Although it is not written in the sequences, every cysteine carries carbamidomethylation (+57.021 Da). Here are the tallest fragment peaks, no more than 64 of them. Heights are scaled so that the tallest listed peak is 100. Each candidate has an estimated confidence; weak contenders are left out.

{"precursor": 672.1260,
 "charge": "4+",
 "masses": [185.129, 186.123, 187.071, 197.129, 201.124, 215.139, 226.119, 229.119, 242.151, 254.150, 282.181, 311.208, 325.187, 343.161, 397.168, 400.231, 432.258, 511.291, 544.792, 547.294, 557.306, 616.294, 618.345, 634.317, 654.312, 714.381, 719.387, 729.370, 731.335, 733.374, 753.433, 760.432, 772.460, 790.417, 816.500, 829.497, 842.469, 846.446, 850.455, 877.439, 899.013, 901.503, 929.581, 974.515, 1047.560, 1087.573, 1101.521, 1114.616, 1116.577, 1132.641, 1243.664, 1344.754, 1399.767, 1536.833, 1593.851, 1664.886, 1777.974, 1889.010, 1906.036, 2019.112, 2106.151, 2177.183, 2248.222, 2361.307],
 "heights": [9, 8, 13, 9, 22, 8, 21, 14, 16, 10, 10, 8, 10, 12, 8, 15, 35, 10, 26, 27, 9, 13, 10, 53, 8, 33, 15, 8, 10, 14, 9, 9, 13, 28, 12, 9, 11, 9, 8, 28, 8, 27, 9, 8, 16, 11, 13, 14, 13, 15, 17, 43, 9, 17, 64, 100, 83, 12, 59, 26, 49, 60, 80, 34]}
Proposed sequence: VGPALAASLQLAGHRPVAVSGVSDASVR
Match confidence: secure, 99%
Modified residues: none; Elemental formula: C116H197N37O36; Precursor mass error: +1.0 ppm; Bonds covered: 16 of 27; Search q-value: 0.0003; From protein: Rossmann-like domain protein (SRIMR7_17165, A0ABY3Z0Q6); Position in protein: 26-53; Taxon: Streptomyces rimosus
Explained peaks:
ion	m/z
internal AL	185.129
internal DA	187.071
internal PV	197.129
internal SL	201.124
internal GPA	226.119
internal LQ	242.151
b3	254.150
internal PAL	282.181
b4	325.187
y4	432.258
internal PALAAS	511.291
y6	634.317
y9	877.439
b13-NH3	1132.641
y13	1243.664
y14	1399.767
y15	1536.833
y16	1593.851
y17	1664.886
y18	1777.974
y19-NH3	1889.010
y19	1906.036
y20	2019.112
y21	2106.151
y22	2177.183
y23	2248.222
y24	2361.307

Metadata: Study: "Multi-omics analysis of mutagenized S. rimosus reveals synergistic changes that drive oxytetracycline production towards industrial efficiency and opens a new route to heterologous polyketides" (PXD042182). In terms of species, the sample is from Streptomyces rimosus subsp. rimosus. The sample: material: cells. The peptides come from proteins digested with trypsin. Instrument: Q Exactive HF. Charge deconvolution was applied to those fragments whose charge was readable.